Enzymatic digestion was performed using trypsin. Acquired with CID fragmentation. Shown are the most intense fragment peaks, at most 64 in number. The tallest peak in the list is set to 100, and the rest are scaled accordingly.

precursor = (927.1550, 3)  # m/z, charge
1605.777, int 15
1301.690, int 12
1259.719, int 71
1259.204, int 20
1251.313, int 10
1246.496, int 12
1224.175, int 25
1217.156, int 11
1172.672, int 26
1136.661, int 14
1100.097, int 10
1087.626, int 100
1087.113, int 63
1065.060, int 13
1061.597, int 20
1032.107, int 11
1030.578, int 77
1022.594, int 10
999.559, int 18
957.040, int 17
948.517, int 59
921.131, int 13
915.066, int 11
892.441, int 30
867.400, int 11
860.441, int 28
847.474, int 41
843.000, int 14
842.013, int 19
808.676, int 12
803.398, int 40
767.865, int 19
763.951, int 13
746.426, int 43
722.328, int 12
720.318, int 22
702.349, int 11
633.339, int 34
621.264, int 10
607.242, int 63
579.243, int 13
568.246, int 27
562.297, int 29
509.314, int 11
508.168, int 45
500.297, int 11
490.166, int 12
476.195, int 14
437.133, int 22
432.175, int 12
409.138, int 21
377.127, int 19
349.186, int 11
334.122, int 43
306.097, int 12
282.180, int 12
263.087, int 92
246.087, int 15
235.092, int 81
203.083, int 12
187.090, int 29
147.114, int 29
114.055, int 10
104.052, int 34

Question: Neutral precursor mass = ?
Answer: It is 2778.443 Da, since (m/z − 1.00728) × 3 gives that value.

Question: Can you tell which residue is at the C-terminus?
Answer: Lysine [K].

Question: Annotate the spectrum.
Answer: 147.114 -> y1; 349.186 -> y3; 562.297 -> y5; 633.339 -> y6; 746.426 -> y7; 847.474 -> y8; 948.517 -> y9; 1061.597 -> y10; 763.951 -> y15 2+; 842.013 -> y16 2+; 957.040 -> y18 2+; 1030.578 -> y19 2+; 1087.113 -> y20 2+; 1136.661 -> y21 2+; 1259.204 -> y24 2+; 263.087 -> b2; 334.122 -> b3; 437.133 -> b4; 508.168 -> b5; 607.242 -> b6; 720.318 -> b7; 867.400 -> b8; 1605.777 -> b15; 803.398 -> b15 2+; 490.166 -> b5-H2O; 1065.060 -> b20-H2O 2+; 235.092 -> a2; 409.138 -> a4; 579.243 -> a6; 203.083 -> internal-MA; 282.180 -> internal-PAL; 377.127 -> internal-MACA; 104.052 -> M immonium

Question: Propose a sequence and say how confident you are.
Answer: MMACAVIFETRPALALITTIANVAMK (prob. 99%)

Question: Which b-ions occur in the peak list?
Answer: b2, b3, b4, b5, b6, b7, b8 and b15.

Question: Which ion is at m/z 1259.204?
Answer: The m/z 1259.204 peak is y24 2+, meaning the last 24 residues (ACAVIFETRPALALITTIANVAMK), charge 2+.

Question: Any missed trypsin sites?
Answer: No missed sites.